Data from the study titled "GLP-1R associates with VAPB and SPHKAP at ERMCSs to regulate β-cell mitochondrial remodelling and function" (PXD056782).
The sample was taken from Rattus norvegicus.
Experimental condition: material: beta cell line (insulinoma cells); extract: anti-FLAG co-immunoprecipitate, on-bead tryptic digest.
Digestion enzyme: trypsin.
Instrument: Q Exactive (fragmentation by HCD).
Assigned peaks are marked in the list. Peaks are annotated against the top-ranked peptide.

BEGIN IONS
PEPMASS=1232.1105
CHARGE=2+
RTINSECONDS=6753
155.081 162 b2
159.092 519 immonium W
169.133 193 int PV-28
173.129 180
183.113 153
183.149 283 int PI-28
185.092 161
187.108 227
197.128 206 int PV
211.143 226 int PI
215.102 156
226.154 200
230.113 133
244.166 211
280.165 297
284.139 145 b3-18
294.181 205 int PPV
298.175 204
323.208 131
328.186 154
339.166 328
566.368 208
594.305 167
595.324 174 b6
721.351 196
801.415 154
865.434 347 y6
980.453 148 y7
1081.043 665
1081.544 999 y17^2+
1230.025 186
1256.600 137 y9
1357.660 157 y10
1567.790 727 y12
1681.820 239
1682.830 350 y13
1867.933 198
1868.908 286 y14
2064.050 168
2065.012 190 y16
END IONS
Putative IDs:
1) GPFPPVWN[Deamidated]PITYLDYNNLWR - 0.98
Elemental formula: C120H163N27O30
Calculated mass: 2462.2059 Da
Mass error: +0.2 ppm
Matched intensity: 54%
Cleavages seen: 10 of 19
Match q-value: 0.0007
Species: Rattus norvegicus
Precursor neutral mass: 2462.206 Da
Residues the ladder does not order: G1-P2, P5-V6, P9-I10, Y12-L13, Y15-R20